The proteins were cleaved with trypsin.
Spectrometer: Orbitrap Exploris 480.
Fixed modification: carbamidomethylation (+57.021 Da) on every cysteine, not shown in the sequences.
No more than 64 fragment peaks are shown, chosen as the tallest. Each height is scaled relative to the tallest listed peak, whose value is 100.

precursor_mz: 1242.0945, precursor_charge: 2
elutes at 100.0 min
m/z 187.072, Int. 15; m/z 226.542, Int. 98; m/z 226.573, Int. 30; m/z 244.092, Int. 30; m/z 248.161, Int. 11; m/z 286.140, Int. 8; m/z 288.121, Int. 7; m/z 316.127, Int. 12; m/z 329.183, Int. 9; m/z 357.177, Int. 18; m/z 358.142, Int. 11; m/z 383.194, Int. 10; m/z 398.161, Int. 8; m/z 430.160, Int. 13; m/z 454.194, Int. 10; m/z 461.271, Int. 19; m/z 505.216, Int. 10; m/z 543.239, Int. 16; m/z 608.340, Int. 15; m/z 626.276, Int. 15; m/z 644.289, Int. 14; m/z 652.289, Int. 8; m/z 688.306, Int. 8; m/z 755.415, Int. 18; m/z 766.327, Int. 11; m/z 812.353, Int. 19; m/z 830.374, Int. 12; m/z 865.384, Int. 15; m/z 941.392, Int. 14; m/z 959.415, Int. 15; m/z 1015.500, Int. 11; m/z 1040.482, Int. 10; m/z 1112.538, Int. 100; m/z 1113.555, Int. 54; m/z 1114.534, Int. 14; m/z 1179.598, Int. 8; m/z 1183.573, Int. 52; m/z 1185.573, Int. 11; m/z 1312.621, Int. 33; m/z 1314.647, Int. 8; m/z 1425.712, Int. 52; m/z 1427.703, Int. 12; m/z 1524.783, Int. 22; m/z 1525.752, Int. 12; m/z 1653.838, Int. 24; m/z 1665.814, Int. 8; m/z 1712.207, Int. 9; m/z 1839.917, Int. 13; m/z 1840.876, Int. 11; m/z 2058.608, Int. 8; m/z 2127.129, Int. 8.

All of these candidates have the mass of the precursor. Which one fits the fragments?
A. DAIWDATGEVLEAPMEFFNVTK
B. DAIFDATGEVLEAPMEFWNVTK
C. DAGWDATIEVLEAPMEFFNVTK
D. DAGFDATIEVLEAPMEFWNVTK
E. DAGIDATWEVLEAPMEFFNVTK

E; DAGIDATWEVLEAPMEFFNVTK. Compare the matched b and y ions: 14 for A, 3 for B, 15 for C, 4 for D and 19 for E.

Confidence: very strong, 99%
Assignments: b2 (187.072) | b3 (244.092) | y2 (248.161) | internal-GID (286.140) | internal-DAT (288.121) | internal-WE (316.127) | a4 (329.183) | b4 (357.177) | internal-PME (358.142) | b5-H2O (454.194) | y4 (461.271) | b6 (543.239) | y5 (608.340) | b7-H2O (626.276) | b7 (644.289) | y6 (755.415) | internal-PMEFFN (766.327) | b8-H2O (812.353) | b8 (830.374) | b9-H2O (941.392) | b9 (959.415) | y8 (1015.500) | b10-H2O (1040.482) | y9 (1112.538) | y10 (1183.573) | y11 (1312.621) | y12 (1425.712) | y13 (1524.783) | y14 (1653.838) | y15 (1839.917)